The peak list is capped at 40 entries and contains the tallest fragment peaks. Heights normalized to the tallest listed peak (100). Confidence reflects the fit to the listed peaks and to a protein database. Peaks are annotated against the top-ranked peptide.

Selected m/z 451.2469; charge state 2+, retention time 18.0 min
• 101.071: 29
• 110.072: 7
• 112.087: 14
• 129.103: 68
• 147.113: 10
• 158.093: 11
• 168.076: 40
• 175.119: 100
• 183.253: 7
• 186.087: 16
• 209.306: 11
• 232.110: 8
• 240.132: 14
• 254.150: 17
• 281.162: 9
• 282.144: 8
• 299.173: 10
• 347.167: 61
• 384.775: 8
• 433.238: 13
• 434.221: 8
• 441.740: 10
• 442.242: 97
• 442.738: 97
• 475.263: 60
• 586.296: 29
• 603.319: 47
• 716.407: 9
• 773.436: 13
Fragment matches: 175.119: y1 | 442.242: precursor-18^2 | 442.738: precursor-17^2 | 347.167: y3 | 475.263: y4 | 603.319: y5 | 168.076: b2-18 | 101.071: a1 | 586.296: y5-17 | 186.087: b2 | 112.087: imm. R-17 | 773.436: y7 | 158.093: a2 | 299.173: b3 | 281.162: b3-18 | 716.407: y6 | 282.144: b3-17
Potential peptides: {"QGIQKGDR": "99%"}
Calculated mass: 900.4777 Da; Precursor mass error: +1.7 ppm; From protein: Acetyl-coenzyme A synthetase, cytoplasmic (ACSS2, Q9NR19); Protein positions: 155-162; Species: Homo sapiens; Neutral mass: 900.479 Da

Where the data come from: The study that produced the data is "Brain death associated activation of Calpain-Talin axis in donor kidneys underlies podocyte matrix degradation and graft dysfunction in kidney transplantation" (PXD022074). Source species: Homo sapiens. The sample: run type: fraction series; material: kidney cortex biopsy, pooled; fraction: gel slice 09. For digestion, trypsin was used. Acquisition instrument: Q Exactive HF.